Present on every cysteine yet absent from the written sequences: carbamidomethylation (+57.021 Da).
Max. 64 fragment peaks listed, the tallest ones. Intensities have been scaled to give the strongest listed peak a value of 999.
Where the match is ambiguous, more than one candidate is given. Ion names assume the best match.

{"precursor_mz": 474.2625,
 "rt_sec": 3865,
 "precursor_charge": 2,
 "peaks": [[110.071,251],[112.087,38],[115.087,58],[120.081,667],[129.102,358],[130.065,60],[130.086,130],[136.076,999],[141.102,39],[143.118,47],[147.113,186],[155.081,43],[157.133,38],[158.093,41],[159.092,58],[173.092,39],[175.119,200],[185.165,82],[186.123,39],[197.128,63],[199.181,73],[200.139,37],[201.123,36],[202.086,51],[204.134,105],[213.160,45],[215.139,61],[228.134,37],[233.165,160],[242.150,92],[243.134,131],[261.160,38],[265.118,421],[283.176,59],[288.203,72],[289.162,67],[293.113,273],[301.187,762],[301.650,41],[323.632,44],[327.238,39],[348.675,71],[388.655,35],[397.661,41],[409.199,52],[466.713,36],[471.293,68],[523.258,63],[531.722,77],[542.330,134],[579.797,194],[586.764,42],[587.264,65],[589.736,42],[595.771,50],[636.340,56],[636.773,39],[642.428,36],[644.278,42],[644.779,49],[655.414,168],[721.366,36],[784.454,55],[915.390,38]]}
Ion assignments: 129.102 is y1-H2O+; 130.086 is y1-NH3+; 136.076 is Imm-Y; 147.113 is y1+; 155.081 is int(PG); 186.123 is y2-H2O+; 204.134 is y2+; 215.139 is int(EL-CO); 242.150 is int(LAG); 243.134 is int(EL); 265.118 is a2+; 283.176 is y3-H2O+; 293.113 is b2+; 301.187 is y3+; 471.293 is y5+; 542.330 is y6+; 655.414 is y7+; 784.454 is y8+
Suggested sequence: YELAGLPGK (99%)
PTMs: none; Molecular formula: C44H70N10O13; Calculated mass: 946.5124 Da; Mass error: -2.0 ppm; Cleavages seen: 7 of 8; Protein: Metabotropic glycine receptor (GPR158, E1BBQ2); Residues: 103-111

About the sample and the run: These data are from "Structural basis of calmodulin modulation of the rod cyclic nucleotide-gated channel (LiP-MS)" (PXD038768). Material from Bos taurus was analysed. Rod outer segments in LiP buffer, calmodulin titration, 5 min proteinase K or water, boiled, deoxycholate, TCEP/iodoacetamide, trypsin/Lys-C, C18 cleanup; Easy-nLC 1200 C18 120 min gradient, Orbitrap Exploris 480, 41-window DIA; pooled DDA for library. Recorded for this sample: material: rod outer segment membranes. Proteolysis was carried out with trypsin. Measured on Orbitrap Exploris 480 (HCD).